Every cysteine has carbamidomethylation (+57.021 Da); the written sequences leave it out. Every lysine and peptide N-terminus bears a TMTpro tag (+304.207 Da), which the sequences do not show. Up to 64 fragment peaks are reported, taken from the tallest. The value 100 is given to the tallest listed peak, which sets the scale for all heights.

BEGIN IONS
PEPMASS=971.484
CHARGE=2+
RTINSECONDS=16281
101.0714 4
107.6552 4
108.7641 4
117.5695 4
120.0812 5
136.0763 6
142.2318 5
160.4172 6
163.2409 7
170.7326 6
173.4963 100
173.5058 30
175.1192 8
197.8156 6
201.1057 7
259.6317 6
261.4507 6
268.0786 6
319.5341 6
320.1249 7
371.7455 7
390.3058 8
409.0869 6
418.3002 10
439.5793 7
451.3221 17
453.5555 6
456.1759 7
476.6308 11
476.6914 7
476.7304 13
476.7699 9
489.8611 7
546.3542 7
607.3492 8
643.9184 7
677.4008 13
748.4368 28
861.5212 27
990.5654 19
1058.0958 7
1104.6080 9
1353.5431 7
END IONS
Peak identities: b1 = 418.3002, b2 = 546.3542, b3 = 677.4008, b4 = 748.4368, b5 = 861.5212, b6 = 990.5654, b7 = 1104.6080, a1 = 390.3058, int. GFD = 320.1249, imm(Q) = 101.0714, imm(F) = 120.0812
Peptide matches:
1) LQMAIENTQGFDGVD: very high
Molecular formula: C77[13C]7H133N19[15N]2O29S
Bond coverage: 7 of 14
Protein's organism: Mus musculus
Neutral mass: 1940.953 Da
Order not fixed by the main ion series: T8-D15

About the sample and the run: Species: Mus musculus. Protease: trypsin. Instrument = Orbitrap Fusion; fragmentation = HCD.